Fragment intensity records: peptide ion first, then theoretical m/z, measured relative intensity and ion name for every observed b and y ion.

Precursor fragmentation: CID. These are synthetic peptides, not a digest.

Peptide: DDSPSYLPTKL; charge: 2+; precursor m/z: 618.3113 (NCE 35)
231.0612 7 b2+
260.1969 6 y2+
286.1943 1 y5++
318.0932 10 b3+
361.2445 5 y3+
411.2420 1 y7++
415.1460 1 b4+
458.2973 100 y4+
459.7684 43 y8++
502.1780 2 b5+
503.2844 30 y9++
552.7640 14 b10++
560.7979 9 y10++
571.3813 28 y5+
665.2413 11 b6+
734.4447 5 y6+
778.3254 55 b7+
821.4767 4 y7+
875.3781 2 b8+
918.5295 35 y8+
976.4258 5 b9+
1005.5615 10 y9+
1104.5208 6 b10+
1120.5885 1 y10+

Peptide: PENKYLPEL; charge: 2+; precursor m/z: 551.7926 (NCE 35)
227.1026 34 b2+
235.1239 1 b4++
261.1445 2 y2+
341.1456 6 b3+
358.1973 81 y3+
373.1976 1 b6++
421.7240 6 b7++
469.2405 15 b4+
471.2813 13 y4+
486.2453 65 b8++
503.2662 2 y8++
632.3038 9 b5+
634.3447 2 y5+
745.3879 100 b6+
762.4396 3 y6+
842.4407 5 b7+
876.4825 23 y7+
971.4833 6 b8+
1005.5251 5 y8+

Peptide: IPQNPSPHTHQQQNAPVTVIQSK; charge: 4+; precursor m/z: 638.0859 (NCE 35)
211.1441 1 b2+
234.1448 1 y2+
287.6816 1 y5++
338.2054 1 y6++
339.2027 1 b3+
362.2034 1 y3+
436.2247 22 b8++
436.2660 22 y8++
453.2456 1 b4+
455.8935 1 b12+++
471.7846 1 y9++
475.2875 5 y4+
486.7485 1 b9++
498.5797 2 b13+++
528.8060 1 y10++
536.5939 26 b14+++
550.2984 1 b5+
555.2780 2 b10++
560.2730 100 b15+++
560.3005 100 y15+++
574.3559 3 y5+
592.6239 5 b16+++
592.8353 5 y11++
605.9869 1 y16+++
625.6467 6 b17+++
659.3293 3 b18+++
667.3484 1 y18+++
675.4036 10 y6+
692.3521 1 b19+++
699.6994 1 y19+++
730.0468 1 b20+++
734.3832 1 b7+
747.3658 2 b13++
772.7330 1 b21+++
774.4720 3 y7+
789.4233 1 y14++
804.3873 4 b14++
812.7508 1 y22+++
839.9059 37 b15++
839.9472 37 y15++
871.4421 31 b8+
871.5247 31 y8+
888.4323 1 b16++
908.4766 1 y16++
937.9664 3 b17++
942.5618 1 y9+
957.0031 1 y17++
972.4897 1 b9+
988.4903 1 b18++
1000.5190 1 y18++
1056.6047 1 y10+
1106.0669 1 y20++
1109.5487 1 b10+
1184.6633 1 y11+
1365.6658 1 b12+

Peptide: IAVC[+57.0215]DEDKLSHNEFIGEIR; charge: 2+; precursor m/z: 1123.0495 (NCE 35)
417.2456 1 y3+
444.2275 3 b4+
474.2671 18 y4+
559.2545 10 b5+
566.2712 1 b10++
587.3511 8 y5+
601.3016 1 y10++
688.2971 5 b6+
721.8912 4 y12++
734.4196 22 y6+
756.3434 1 b13++
779.4046 5 y13++
803.3240 20 b7+
843.9259 14 y14++
863.4622 17 y7+
886.4196 2 b15++
901.4394 7 y15++
914.9304 3 b16++
931.4189 12 b8+
977.5051 48 y8+
979.4517 6 b17++
981.4547 16 y16++
1030.9889 24 y17++
1044.5031 38 b9+
1066.5074 11 y18++
1114.5640 70 y9+
1131.5350 1 b10+
1201.5961 100 y10+
1268.5940 15 b11+
1314.6801 48 y11+
1382.6368 7 b12+
1442.7750 51 y12+
1511.6794 12 b13+
1557.8020 10 y13+
1658.7479 3 b14+
1686.8446 11 y14+
1771.8319 9 b15+
1801.8715 5 y15+
1828.8534 1 b16+
1957.8960 12 b17+
1961.9022 1 y16+

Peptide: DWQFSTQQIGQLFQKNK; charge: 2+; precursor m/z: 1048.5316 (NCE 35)
302.1135 1 b2+
389.2507 3 y3+
430.1721 8 b3+
517.3093 8 y4+
538.3166 2 y9++
577.2405 8 b4+
602.3458 3 y10++
664.2725 13 b5+
664.3777 13 y5+
666.3751 3 y11++
760.4150 10 y13++
765.3203 2 b6+
777.4617 16 y6+
833.9492 24 y14++
893.3788 5 b7+
897.9785 10 y15++
905.5203 11 y7+
918.4574 5 b15++
962.5418 62 y8+
975.4789 6 b16++
991.0181 100 y16++
1021.4374 18 b8+
1075.6259 17 y9+
1134.5215 13 b9+
1191.5430 4 b10+
1203.6844 12 y10+
1319.6014 5 b11+
1331.7430 6 y11+
1432.6855 18 b12+
1432.7906 18 y12+
1519.8228 18 y13+
1579.7540 5 b13+
1666.8911 11 y14+
1707.8125 4 b14+
1794.9497 1 y15+
1835.9075 2 b15+
1949.9504 1 b16+

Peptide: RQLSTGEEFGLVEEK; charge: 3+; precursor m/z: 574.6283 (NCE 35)
199.6292 1 b3++
203.1026 1 y3++
243.1452 1 b4++
252.6368 1 y4++
276.1554 22 y2+
285.1670 2 b2+
309.1789 1 y5++
322.1797 1 b6++
337.6896 1 y6++
398.2510 8 b3+
405.1980 54 y3+
411.2238 24 y7++
451.2223 34 b8++
475.7451 9 y8++
485.2831 7 b4+
504.2664 55 y4+
524.7565 91 b9++
540.2664 5 y9++
553.2673 46 b10++
568.7772 7 y10++
586.3307 8 b5+
609.8093 38 b11++
617.3505 22 y5+
619.3010 4 y11++
643.3522 6 b6+
659.3435 100 b12++
662.8170 2 y12++
674.3719 92 y6+
719.3590 4 y13++
723.8648 35 b13++
772.3948 13 b7+
788.3861 36 b14++
821.4404 37 y7+
901.4374 27 b8+
950.4829 10 y8+
1048.5059 1 b9+
1079.5255 1 y9+
1105.5272 2 b10+
1136.5470 1 y10+
1218.6113 1 b11+
1317.6797 1 b12+

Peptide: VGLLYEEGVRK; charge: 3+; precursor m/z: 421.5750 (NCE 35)
147.1128 1 y1+
152.1106 1 y2++
157.0972 6 b2+
230.1555 1 y4++
270.1812 5 b3+
294.6768 3 y5++
303.2139 1 y2+
359.1981 2 y6++
383.2653 3 b4+
402.2823 1 y3+
440.7298 16 y7++
459.3038 1 y4+
497.2718 46 y8++
546.3286 1 b5+
553.8138 47 y9++
558.8060 1 b10++
582.3246 100 y10++
588.3464 2 y5+
675.3712 1 b6+
717.3890 1 y6+
804.4138 1 b7+
861.4352 1 b8+
880.4523 1 y7+
960.5037 1 b9+
993.5364 1 y8+

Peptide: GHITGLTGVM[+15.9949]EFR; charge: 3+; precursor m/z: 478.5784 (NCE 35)
161.5973 1 y2++
175.1190 4 y1+
195.0876 4 b2+
205.1133 1 b4++
226.1186 1 y3++
233.6241 1 b5++
290.1661 1 b6++
299.6363 24 y4++
308.1717 2 b3+
322.1874 12 y2+
340.6899 10 b7++
349.1705 16 y5++
369.2007 12 b8++
377.6812 39 y6++
418.7349 74 b9++
428.2051 34 y7++
451.2299 50 y3+
466.2408 17 b5+
484.7471 1 y8++
492.2526 17 b10++
513.2579 2 y9++
556.7739 10 b11++
563.7817 5 y10++
579.3250 21 b6+
598.2654 100 y4+
620.3237 2 y11++
630.3081 15 b12++
680.3726 19 b7+
688.8532 3 y12++
697.3338 9 y5+
737.3940 25 b8+
754.3552 14 y6+
836.4625 6 b9+
855.4029 2 y7+
983.4979 1 b10+

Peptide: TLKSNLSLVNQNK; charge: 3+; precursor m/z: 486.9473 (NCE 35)
147.1128 2 y1+
195.1108 1 y3++
215.1390 9 b2+
252.1323 1 y4++
261.1557 10 y2+
272.6581 2 b5++
301.6665 26 y5++
329.2001 17 b6++
343.2340 10 b3+
358.2085 33 y6++
372.7162 42 b7++
389.2143 12 y3+
401.7245 31 y7++
429.2582 73 b8++
430.2660 5 b4+
458.2665 5 y8++
478.7924 81 b9++
503.2572 83 y4+
515.2880 4 y9++
535.8138 6 b10++
544.3090 5 b5+
599.8431 23 b11++
602.3256 100 y5+
622.8515 16 y11++
656.8646 5 b12++
657.3930 46 b6+
679.3936 2 y12++
715.4097 41 y6+
744.4250 28 b7+
802.4418 15 y7+
857.5091 25 b8+
915.5258 1 y8+
956.5775 2 b9+
1070.6205 1 b10+

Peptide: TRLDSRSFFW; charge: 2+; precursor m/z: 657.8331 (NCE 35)
205.0972 5 y1+
258.1561 5 b2+
287.1532 1 b5++
352.1656 8 y2+
365.2037 6 b6++
371.2401 2 b3+
408.7198 5 b7++
415.2032 2 y6++
482.2540 7 b8++
486.2671 96 b4+
499.2340 1 y3+
529.2587 1 y8++
555.7881 18 b9++
573.2991 2 b5+
586.2660 1 y4+
607.3093 4 y9++
729.4002 2 b6+
742.3671 2 y5+
816.4323 1 b7+
829.3992 100 y6+
944.4261 6 y7+
963.5007 1 b8+
1057.5101 13 y8+
1110.5691 1 b9+

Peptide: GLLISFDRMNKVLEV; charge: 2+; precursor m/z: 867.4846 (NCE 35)
284.1969 13 b3+
360.2129 4 y3+
397.2809 6 b4+
459.2813 1 y4+
484.3130 6 b5+
494.7841 1 y8++
552.2975 2 y9++
574.3000 3 b10++
587.3763 4 y5+
631.3813 6 b6+
638.3475 13 b11++
669.3477 5 y11++
687.8818 100 b12++
701.4192 9 y6+
725.8898 15 y12++
744.4238 59 b13++
746.4083 14 b7+
782.4318 10 y13++
808.9451 57 b14++
832.4597 6 y7+
838.9738 10 y14++
902.5094 11 b8+
988.5608 26 y8+
1033.5499 20 b9+
1103.5878 5 y9+
1147.5929 41 b10+
1250.6561 6 y10+
1275.6877 27 b11+
1337.6882 19 y11+
1374.7562 13 b12+
1450.7722 3 y12+
1487.8403 3 b13+

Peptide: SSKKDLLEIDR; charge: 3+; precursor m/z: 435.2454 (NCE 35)
175.0713 27 b2+
175.1190 27 y1+
202.1186 2 y3++
216.1343 1 b4++
273.6477 4 b5++
290.1459 13 y2+
303.1663 1 b3+
323.1819 6 y5++
330.1898 7 b6++
386.7318 29 b7++
403.2299 60 y3+
451.2531 6 b8++
501.2849 9 y8++
507.7951 3 b9++
532.2725 100 y4+
546.2882 8 b5+
565.3086 37 b10++
565.3324 37 y9++
608.8484 5 y10++
645.3566 14 y5+
659.3723 13 b6+
758.4407 3 y6+
772.4564 5 b7+
873.4677 2 y7+
901.4989 1 b8+
1001.5626 1 y8+

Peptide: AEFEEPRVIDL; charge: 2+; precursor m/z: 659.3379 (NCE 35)
201.0870 9 b2+
247.1288 22 y2+
308.1949 1 y5++
348.1554 11 b3+
360.2129 5 y3+
421.2425 1 y7++
430.2009 1 b7++
459.2813 7 y4+
477.1980 20 b4+
479.7351 7 b8++
485.7638 1 y8++
536.2771 15 b9++
559.2980 98 y9++
593.7906 56 b10++
606.2406 48 b5+
615.3824 7 y5+
703.2933 2 b6+
712.4352 100 y6+
841.4778 42 y7+
859.3945 5 b7+
958.4629 17 b8+
970.5204 26 y8+
1071.5470 56 b9+
1117.5887 27 y9+
1186.5739 6 b10+

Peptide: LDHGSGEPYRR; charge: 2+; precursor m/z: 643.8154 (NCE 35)
331.2201 1 y2+
360.6930 1 y5++
366.1772 1 b3+
423.1987 1 b4+
432.7198 1 y7++
461.2305 1 y8++
478.7090 1 b9++
510.2307 1 b5+
529.7599 100 y9++
556.7596 1 b10++
567.2521 1 b6+
587.2734 1 y10++
591.3362 5 y4+
696.2947 3 b7+
777.4002 1 y6+
864.4323 1 y7+
921.4537 1 y8+
956.4108 1 b9+
1112.5120 2 b10+